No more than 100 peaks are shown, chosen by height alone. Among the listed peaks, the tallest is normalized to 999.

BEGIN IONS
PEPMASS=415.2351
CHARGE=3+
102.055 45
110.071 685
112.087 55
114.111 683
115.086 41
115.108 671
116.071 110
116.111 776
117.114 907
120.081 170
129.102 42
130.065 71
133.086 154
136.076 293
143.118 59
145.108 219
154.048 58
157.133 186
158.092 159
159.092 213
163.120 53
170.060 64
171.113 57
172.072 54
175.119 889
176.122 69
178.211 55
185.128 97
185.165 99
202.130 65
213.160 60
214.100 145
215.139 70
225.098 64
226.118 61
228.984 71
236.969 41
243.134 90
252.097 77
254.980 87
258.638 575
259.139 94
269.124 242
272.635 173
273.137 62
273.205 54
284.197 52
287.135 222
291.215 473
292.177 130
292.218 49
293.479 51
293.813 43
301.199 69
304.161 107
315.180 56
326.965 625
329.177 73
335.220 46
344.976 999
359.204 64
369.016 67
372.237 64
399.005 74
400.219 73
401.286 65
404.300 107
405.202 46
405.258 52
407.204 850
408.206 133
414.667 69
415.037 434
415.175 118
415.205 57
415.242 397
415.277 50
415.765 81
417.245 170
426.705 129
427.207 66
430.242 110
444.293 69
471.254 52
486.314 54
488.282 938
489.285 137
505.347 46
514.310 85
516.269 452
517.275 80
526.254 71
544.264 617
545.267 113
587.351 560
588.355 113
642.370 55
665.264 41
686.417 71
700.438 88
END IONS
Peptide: [+144.1021]-FDHLVAIER, very strong
Mods: an iTRAQ 4-plex tag on the N-terminus
Monoisotopic mass: 1242.6843 Da
Bonds covered: 8 of 8
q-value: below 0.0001
Protein: D-glutamate cyclase, mitochondrial (Dglucy, Q8BH86)
Order not fixed by the main ion series: none
Fragment annotation: 488.282 y4, 117.114 reporter ion, 175.119 y1, 407.204 b2, 116.111 reporter ion, 110.071 immonium H, 114.111 reporter ion, 115.108 reporter ion, 544.264 b3, 587.351 y5, 516.269 a3, 287.135 y2-NH3, 145.108 tag ion, 157.133 int. AI-CO, 272.635 b3 2+, 120.081 immonium F, 417.245 y3, 158.092 y1-NH3, 489.285 y4 isotope, 408.206 b2 isotope, 292.177 b1, 588.355 y5 isotope, 545.267 b3 isotope, 304.161 y2, 185.165 int. LV-CO, 185.128 int. AI, 243.134 int. IE, 700.438 y6, 517.275 a3 isotope, 329.177 b4 2+, 400.219 y3-NH3, 526.254 b3-H2O, 215.139 int. IE-CO, 176.122 y1 isotope, 273.137 b3 2+ isotope, 213.160 int. LV, 143.118 int. VA-CO, 171.113 int. VA, 112.087 immonium R-NH3, 284.197 int. LVA, 471.254 y4-NH3, 102.055 immonium E

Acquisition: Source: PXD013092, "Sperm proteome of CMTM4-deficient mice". Source organism: Mus musculus. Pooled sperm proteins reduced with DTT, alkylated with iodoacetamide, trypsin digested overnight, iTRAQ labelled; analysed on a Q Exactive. Sample details: material: sperm; itraq mix: Cmtm4 knockout and wild type. The digest was prepared with trypsin. Run on Q Exactive.